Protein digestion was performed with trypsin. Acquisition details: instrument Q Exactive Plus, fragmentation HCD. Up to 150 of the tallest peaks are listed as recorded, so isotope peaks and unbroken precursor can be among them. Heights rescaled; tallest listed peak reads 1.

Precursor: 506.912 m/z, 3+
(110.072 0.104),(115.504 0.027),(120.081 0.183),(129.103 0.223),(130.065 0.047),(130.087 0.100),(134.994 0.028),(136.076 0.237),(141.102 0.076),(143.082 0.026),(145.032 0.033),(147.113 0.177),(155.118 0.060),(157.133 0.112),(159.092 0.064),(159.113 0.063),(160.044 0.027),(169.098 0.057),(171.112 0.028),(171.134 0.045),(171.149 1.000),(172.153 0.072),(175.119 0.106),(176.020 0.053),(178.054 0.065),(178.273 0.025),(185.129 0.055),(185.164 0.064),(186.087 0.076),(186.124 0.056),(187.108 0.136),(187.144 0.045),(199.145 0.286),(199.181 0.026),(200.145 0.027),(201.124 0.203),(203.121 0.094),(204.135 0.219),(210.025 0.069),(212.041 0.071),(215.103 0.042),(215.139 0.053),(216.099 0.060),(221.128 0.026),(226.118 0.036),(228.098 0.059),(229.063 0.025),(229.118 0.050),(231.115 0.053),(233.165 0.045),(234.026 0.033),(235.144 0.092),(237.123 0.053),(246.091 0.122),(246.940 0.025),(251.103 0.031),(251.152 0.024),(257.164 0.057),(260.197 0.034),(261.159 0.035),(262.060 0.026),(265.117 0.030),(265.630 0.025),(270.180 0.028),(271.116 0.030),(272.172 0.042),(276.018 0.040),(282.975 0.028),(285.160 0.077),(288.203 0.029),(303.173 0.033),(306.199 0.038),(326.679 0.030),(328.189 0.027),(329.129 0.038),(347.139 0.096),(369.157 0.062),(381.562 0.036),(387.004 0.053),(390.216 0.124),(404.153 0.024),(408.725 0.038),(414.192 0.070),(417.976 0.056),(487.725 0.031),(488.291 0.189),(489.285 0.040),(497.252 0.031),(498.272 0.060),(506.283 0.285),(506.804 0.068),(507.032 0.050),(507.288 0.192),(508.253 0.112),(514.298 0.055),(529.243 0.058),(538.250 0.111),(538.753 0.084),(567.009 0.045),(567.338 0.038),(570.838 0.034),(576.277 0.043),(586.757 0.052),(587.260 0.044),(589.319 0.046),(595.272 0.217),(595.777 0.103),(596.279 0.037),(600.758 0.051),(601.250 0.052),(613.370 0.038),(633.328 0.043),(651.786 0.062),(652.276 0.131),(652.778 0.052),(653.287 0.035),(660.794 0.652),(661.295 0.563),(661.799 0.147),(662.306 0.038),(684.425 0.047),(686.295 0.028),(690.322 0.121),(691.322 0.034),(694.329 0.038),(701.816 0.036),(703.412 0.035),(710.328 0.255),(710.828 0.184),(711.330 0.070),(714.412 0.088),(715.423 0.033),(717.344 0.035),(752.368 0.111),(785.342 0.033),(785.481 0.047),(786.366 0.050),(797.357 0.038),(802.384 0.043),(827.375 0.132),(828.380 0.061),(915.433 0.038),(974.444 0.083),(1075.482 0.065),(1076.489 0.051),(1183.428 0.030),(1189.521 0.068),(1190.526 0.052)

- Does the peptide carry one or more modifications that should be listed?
  The answer is no.

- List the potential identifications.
  VVMNTFHNGEWGK - 0.99

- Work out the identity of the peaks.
    110.072 Imm-H
  120.081 Imm-F
  129.103 y1-18
  130.087 y1-17
  147.113 y1
  159.092 Imm-W
  171.149 a2
  172.153 a2 iso1
  186.124 y2-18
  187.108 y2-17
  199.145 b2
  203.121 internal VM-28
  204.135 y2
  216.099 internal NT
  231.115 internal VM
  246.091 internal MN
  329.129 internal MNT-18
  347.139 internal MNT
  390.216 y3
  414.192 y7^2
  487.725 y8^2
  529.243 y9-18^2
  538.250 y9^2
  538.753 y9^2 iso1
  576.277 y5
  586.757 y10-17^2
  587.260 y10-17^2 iso1
  595.272 y10^2
  595.777 y10^2 iso1
  596.279 y10^2 iso2
  651.786 y11-18^2
  652.276 y11-17^2
  652.778 y11-17^2 iso1
  660.794 y11^2
  661.295 y11^2 iso1
  661.799 y11^2 iso2
  662.306 y11^2 iso3
  690.322 y6
  691.322 y6 iso1
  701.816 y12-17^2
  710.328 y12^2
  710.828 y12^2 iso1
  711.330 y12^2 iso2
  827.375 y7
  828.380 y7 iso1
  974.444 y8
  1075.482 y9
  1076.489 y9 iso1
  1189.521 y10
  1190.526 y10 iso1

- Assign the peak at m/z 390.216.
  m/z 390.216, ion y3, the last 3 residues (WGK), charge 1+.